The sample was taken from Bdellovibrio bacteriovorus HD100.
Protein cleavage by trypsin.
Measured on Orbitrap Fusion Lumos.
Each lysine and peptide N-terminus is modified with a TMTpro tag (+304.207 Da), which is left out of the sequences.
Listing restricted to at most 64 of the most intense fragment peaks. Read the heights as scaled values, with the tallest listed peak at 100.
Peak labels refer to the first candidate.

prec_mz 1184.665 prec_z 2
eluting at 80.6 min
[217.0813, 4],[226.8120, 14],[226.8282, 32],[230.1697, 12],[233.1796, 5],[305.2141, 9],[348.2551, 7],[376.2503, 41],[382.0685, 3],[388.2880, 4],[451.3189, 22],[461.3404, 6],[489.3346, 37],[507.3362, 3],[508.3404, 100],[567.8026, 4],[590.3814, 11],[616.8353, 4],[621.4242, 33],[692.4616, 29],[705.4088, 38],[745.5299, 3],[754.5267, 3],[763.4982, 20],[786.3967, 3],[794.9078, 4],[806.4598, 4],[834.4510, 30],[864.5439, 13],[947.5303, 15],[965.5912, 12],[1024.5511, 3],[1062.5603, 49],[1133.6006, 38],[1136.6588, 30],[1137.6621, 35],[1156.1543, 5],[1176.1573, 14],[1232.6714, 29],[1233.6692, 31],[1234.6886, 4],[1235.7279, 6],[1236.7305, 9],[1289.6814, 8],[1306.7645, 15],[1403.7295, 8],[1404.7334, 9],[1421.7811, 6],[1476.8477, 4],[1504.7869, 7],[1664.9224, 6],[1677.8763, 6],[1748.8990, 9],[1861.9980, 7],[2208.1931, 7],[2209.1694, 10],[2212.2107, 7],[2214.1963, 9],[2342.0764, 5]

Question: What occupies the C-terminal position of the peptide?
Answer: Lysine [K].

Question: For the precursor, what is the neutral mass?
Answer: 2367.315 Da = 2 × (m/z − 1.00728).

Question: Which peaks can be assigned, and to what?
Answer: y1 +K 451.3189, y2 +G 508.3404, y3 +I 621.4242, y4 +A 692.4616, y5 +A 763.4982, y6 +T 864.5439, y7 +T 965.5912, y9 +GN 1136.6588, y10 +V 1235.7279, y11 +A 1306.7645, y12 +D 1421.7811, b1 +A 376.2503, b2 +I 489.3346, b3 +T 590.3814, b4 +D 705.4088, b5 +E 834.4510, b6 +L 947.5303, b7 +D 1062.5603, b8 +A 1133.6006, b9 +V 1232.6714, b10 +G 1289.6814, b11 +N 1403.7295, b12 +T 1504.7869, a1 348.2551, a2 461.3404, a5 806.4598, precursor-NH3++ 1176.1573, TD internal 217.0813, whole tag 305.2141, y9 M+1 1137.6621, b9 M+1 1233.6692, y10 M+1 1236.7305, b11 M+1 1404.7334

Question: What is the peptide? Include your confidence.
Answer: AITDELDAVGNTTAAIGK (0.99)

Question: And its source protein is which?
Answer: Putative K(+)-stimulated pyrophosphate-energized sodium pump (ppa, Q6MMC1), residues 447 to 464.

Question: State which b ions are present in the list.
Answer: b1, b2, b3, b4, b5, b6, b7, b8, b9, b10, b11 and b12.

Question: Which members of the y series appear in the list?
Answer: y1, y2, y3, y4, y5, y6, y7, y9, y10, y11 and y12.